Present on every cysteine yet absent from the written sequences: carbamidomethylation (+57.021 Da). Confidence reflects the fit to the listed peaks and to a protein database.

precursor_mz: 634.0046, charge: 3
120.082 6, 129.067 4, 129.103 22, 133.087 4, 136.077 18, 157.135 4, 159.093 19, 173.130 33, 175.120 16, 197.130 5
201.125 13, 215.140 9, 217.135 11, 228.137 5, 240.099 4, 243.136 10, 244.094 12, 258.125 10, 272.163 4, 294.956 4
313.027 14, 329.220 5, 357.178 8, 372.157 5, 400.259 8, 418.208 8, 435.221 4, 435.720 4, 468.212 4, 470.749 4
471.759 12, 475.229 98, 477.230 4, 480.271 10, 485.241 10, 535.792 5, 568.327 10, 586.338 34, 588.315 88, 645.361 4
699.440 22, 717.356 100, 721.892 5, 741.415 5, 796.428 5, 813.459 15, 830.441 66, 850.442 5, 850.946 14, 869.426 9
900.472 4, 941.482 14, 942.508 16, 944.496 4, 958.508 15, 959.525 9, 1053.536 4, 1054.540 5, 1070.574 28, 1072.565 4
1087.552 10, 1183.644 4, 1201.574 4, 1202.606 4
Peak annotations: 159.093: immonium W, 173.130: int. TV-CO, 175.120: y1, 201.125: int. TV, 215.140: int. LE-CO, 228.137: int. LN, 243.136: int. LE, 244.094: int. NE, 258.125: int. AW, 272.163: int. TVA, 329.220: b3, 357.178: int. LNE, 372.157: int. NEQ, 400.259: b4, 418.208: y3, 470.749: y8-H2O(2+), 471.759: b8(2+), 475.229: y4, 485.241: int. LNEQ, 535.792: b9(2+), 568.327: b5-H2O, 586.338: b5, 588.315: y5, 717.356: y6, 796.428: b7-NH3, 813.459: b7, 830.441: y7, 941.482: y8-NH3, 942.508: b8, 958.508: y8, 1053.536: b9-NH3, 1054.540: b9-NH3 iso1, 1070.574: b9, 1087.552: y9, 1183.644: b10, 1201.574: y10
Assignment: KTVAWLNEQLELGNER [0.99]
PTMs: none
Elemental formula: C83H134N24O27
Calculated mass: 1898.9850 Da
Error: +3.7 ppm
Backbone bonds with an ion: 12 of 15
Source protein: Dual specificity protein phosphatase 6 (DUSP6, Q16828)
Protein positions: 18-33
Taxon: Homo sapiens
Residues whose order the peaks leave open: K1-V3, N14-E15

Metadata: The material is from Homo sapiens. How were the ions fragmented? By HCD.